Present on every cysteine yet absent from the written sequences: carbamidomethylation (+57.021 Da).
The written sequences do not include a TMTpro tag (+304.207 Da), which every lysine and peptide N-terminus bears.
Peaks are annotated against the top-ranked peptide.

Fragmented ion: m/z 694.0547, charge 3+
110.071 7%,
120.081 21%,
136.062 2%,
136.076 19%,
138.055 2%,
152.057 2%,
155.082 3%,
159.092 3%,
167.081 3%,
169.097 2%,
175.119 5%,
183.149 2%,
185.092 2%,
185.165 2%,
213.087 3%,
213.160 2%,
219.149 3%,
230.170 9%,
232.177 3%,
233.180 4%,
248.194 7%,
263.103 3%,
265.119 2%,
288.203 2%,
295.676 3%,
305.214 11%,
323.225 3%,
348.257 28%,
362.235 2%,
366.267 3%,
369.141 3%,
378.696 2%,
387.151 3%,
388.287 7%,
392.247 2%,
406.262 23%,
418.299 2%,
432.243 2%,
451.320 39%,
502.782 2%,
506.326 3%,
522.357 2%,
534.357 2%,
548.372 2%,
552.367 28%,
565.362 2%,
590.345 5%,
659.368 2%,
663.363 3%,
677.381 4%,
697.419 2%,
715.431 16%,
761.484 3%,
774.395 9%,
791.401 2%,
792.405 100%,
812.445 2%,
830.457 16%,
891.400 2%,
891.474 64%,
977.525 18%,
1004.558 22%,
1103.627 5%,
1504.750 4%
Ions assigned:
* 451.320 = y1 +K
* 552.367 = y2 +T
* 715.431 = y3 +Y
* 830.457 = y4 +D
* 977.525 = y5 +F
* 406.262 = b1 +T
* 590.345 = b3 +PS
* 677.381 = b4 +S
* 792.405 = b5 +D
* 891.474 = b6 +V
* 1004.558 = b7 +L
* 1103.627 = b8 +V
* 534.357 = y2-18
* 697.419 = y3-18
* 812.445 = y4-18
* 659.368 = b4-18
* 774.395 = b5-18
* 167.081 = internal PS-18
* 185.092 = internal PS
* 185.165 = internal VL-28
* 213.160 = internal VL
* 263.103 = internal FD
* 265.119 = internal YT
* 387.151 = internal PSSD
* 120.081 = F immonium
* 136.076 = Y immonium
* 305.214 = whole tag
Candidates:
1. TPSSDVLVFDYTK (0.99)
Elemental formula: C83[13C]14H152N16[15N]4O29; Theoretical neutral mass: 2079.1385 Da; Error: +1.8 ppm; Intensity explained: 75%; Bonds covered: 11 of 12; Precursor neutral mass: 2079.142 Da; Order not shown by the fragments: P2-S3

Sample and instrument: Sample species: Rattus norvegicus. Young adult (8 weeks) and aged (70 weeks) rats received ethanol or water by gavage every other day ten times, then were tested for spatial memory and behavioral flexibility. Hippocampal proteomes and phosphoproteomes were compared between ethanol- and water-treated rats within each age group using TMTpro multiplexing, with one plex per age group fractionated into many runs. Sample conditions: material: hippocampus; time: aged (70 weeks old at start); extract: phosphopeptide enrichment; tmt mix: ethanol gavage and water gavage rats; fraction: 5. Digested with trypsin. The mass spectrometer was Q Exactive HF.